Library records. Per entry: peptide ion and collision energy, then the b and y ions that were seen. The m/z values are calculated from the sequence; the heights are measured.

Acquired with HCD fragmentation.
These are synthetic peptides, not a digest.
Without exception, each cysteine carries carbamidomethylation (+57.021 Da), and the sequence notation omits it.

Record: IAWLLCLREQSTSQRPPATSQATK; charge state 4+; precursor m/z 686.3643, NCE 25
147.113 2.2 = y1
185.128 25.6 = b2
248.160 1.2 = y2
371.208 23.9 = b3
484.292 10.7 = b4
592.823 2.7 = y11²⁺
597.376 2.8 = b5
624.989 8.3 = y17³⁺
636.339 25.4 = y12²⁺
662.684 9.7 = y18³⁺
685.866 3.8 = b11²⁺
686.863 82.8 = y13²⁺
716.027 42.6 = y19³⁺
730.379 4.3 = y14²⁺
736.390 3.4 = b12²⁺
753.722 100.0 = y20³⁺
757.407 2.6 = b6
791.417 70.1 = y21³⁺
794.408 1.9 = y15²⁺
853.443 96.4 = y22³⁺
858.929 3.6 = y16²⁺
877.122 35.2 = y23³⁺

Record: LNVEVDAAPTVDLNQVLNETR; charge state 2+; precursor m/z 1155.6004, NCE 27
175.119 4.3 = y1
228.134 8.6 = b2
327.203 7.1 = b3
456.245 11.2 = b4
519.252 6.6 = y4
555.314 5.2 = b5
632.336 8.3 = y5
741.378 8.2 = b7
812.415 24.3 = b8
973.506 6.1 = y8
1086.590 6.1 = y9
1201.617 8.8 = y10
1498.786 100.0 = y13
1569.823 13.2 = y14
1640.860 6.6 = y15

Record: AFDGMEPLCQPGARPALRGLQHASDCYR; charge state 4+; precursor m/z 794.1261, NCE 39
175.119 84.8 = y1
219.113 43.6 = b2
334.140 17.6 = b3
338.182 8.2 = y2
391.161 17.4 = b4
454.688 6.6 = y7²⁺
498.213 97.0 = y3
675.665 14.2 = b19³⁺
675.678 14.2 = y18³⁺
700.272 12.2 = y5
718.364 9.9 = y19³⁺
771.309 15.5 = y6
771.708 12.0 = y20³⁺
809.402 13.2 = y21³⁺
822.407 29.1 = y14²⁺
841.753 100.0 = y22³⁺
884.768 30.3 = y23³⁺
908.368 16.2 = y7
947.455 16.9 = y25³⁺
964.487 8.0 = y17²⁺
985.797 12.1 = y26³⁺
1069.535 14.0 = b20²⁺
1206.532 16.5 = y10

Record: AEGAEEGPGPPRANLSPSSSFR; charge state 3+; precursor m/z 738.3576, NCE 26
175.119 4.5 = y1
201.087 21.4 = b2
258.108 22.4 = b3
329.146 10.2 = b4
340.672 4.6 = y6²⁺
458.188 10.3 = b5
496.251 3.2 = y4
587.231 7.2 = b6
644.252 6.6 = b7
659.847 6.8 = y12²⁺
667.310 6.4 = b14²⁺
680.336 19.7 = y6
708.373 20.8 = y13²⁺
723.852 4.0 = b15²⁺
736.884 9.4 = y14²⁺
767.368 11.5 = y7
785.410 70.8 = y15²⁺
813.921 100.0 = y16²⁺
878.442 60.6 = y17²⁺
880.452 4.1 = y8
942.964 40.3 = y18²⁺
978.482 10.8 = y19²⁺
1006.993 56.0 = y20²⁺

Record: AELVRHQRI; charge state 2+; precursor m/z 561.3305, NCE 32
201.087 33.2 = b2
314.171 21.7 = b3
404.749 33.4 = y6²⁺
461.291 96.9 = y7²⁺
495.783 62.4 = b8²⁺
553.320 100.0 = y4
569.341 25.2 = b5
706.399 11.0 = b6
834.458 11.6 = b7

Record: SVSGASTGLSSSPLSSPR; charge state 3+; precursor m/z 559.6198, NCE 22
187.108 51.9 = b2
274.140 11.3 = b3
328.690 100.0 = y6²⁺
359.204 11.6 = y3
372.206 12.4 = y7²⁺
446.236 31.2 = y4
656.373 79.0 = y6
743.405 7.4 = y7
745.876 36.2 = y16²⁺
830.437 10.9 = y8
917.469 14.9 = y9

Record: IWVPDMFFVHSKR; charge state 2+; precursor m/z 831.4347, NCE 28
175.119 3.0 = y1
300.171 82.2 = b2
390.246 2.5 = y3
399.239 12.9 = b3
526.279 6.7 = y8²⁺
527.305 5.4 = y4
583.792 2.2 = y9²⁺
626.373 4.5 = y5
632.319 85.0 = y10²⁺
681.853 34.4 = y11²⁺
773.442 6.4 = y6
774.893 4.7 = y12²⁺
920.510 5.0 = y7
1051.551 6.0 = y8
1166.578 3.4 = y9
1263.630 100.0 = y10
1362.699 13.2 = y11

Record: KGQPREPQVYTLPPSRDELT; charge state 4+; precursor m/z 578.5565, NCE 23
120.066 27.0 = y1
233.150 2.6 = y2
395.212 2.0 = b10³⁺
409.206 2.6 = y7²⁺
428.895 6.8 = b11³⁺
457.733 100.0 = y8²⁺
461.249 3.1 = b8²⁺
510.783 7.3 = b9²⁺
514.275 2.2 = y9²⁺
592.315 7.8 = b10²⁺
634.330 21.6 = y16³⁺
642.838 51.3 = b11²⁺
693.692 13.9 = b18³⁺
699.380 90.6 = b12²⁺
720.352 3.0 = y6
731.387 40.1 = b19³⁺
817.405 32.2 = y7
914.458 23.0 = y8